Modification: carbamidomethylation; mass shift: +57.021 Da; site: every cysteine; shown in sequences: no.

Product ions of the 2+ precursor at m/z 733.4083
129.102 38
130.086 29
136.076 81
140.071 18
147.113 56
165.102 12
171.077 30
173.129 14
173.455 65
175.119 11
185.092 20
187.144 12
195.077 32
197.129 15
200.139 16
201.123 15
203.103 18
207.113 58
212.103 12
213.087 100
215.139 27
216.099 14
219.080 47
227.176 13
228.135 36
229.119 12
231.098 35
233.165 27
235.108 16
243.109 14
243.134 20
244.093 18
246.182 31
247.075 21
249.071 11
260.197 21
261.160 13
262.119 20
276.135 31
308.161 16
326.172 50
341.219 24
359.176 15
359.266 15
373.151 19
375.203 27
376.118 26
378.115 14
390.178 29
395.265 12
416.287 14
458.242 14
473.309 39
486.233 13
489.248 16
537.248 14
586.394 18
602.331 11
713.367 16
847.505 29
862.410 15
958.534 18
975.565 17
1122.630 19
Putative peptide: ETLFQNFINLVK (99%)
Calculated mass: 1464.7977 Da
Precursor error: +3.0 ppm
Explained intensity: 40%
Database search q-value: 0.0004
Precursor neutral mass: 1464.802 Da
Assignments: 213.087 [b(2)-H2O] | 147.113 [y(1)] | 326.172 [b(3)-H2O] | 473.309 [y(4)] | 129.102 [y(1)-H2O] | 231.098 [b(2)] | 246.182 [y(2)] | 130.086 [y(1)-NH3] | 847.505 [y(7)] | 390.178 [int. FQN] | 375.203 [int. NFI] | 341.219 [int. INL] | 1122.630 [y(9)] | 203.103 [a(2)] | 586.394 [y(5)] | 958.534 [y(8)-NH3] | 975.565 [y(8)] | 489.248 [int. NFIN] | 359.266 [y(3)] | 862.410 [b(7)-H2O] | 537.248 [int. FQNF]

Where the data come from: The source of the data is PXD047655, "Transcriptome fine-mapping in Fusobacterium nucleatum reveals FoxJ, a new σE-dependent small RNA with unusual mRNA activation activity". The sample material stems from Fusobacterium nucleatum subsp. nucleatum ATCC 23726. Peptides were produced with trypsin as the protease. Acquisition details: instrument Orbitrap Fusion, fragmentation HCD.